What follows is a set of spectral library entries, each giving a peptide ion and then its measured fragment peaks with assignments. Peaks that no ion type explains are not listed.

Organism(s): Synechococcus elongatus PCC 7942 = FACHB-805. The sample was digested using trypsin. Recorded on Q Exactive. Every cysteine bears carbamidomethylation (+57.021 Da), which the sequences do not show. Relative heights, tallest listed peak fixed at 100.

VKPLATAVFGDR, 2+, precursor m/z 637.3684
120.081(23) = imm F
175.119(39) = y1
211.144(40) = b2-17
228.171(11) = b2
282.181(22) = internal PLA
494.236(10) = y4
523.784(10) = y10^2
593.304(12) = y5
664.338(21) = y6
765.386(34) = y7
836.425(69) = y8
949.509(27) = y9
1046.562(100) = y10
Conf.: 99%

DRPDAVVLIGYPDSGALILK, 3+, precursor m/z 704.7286
129.102(10) = y1-18
130.086(7) = y1-17
136.076(100) = imm Y
147.113(11) = y1
185.092(9) = internal PD-28
199.180(8) = internal LI-28
213.087(13) = internal PD
216.098(8) = internal SGA
227.175(11) = internal LI
260.196(10) = y2
300.119(10) = internal PDS
329.181(11) = internal SGAL
373.281(8) = y3
377.197(11) = b7^2
428.178(14) = internal PDSGA
433.741(8) = b8^2
457.271(20) = y9^2
484.214(14) = b4
486.364(7) = y4
541.261(29) = internal PDSGAL
555.252(16) = b5
654.315(44) = b6
701.453(16) = y7
725.393(14) = a7
753.388(80) = b7
816.481(12) = y8
838.478(11) = a8
866.472(64) = b8
913.534(51) = y9
1036.578(40) = b10
1133.620(16) = y11
Conf.: 99%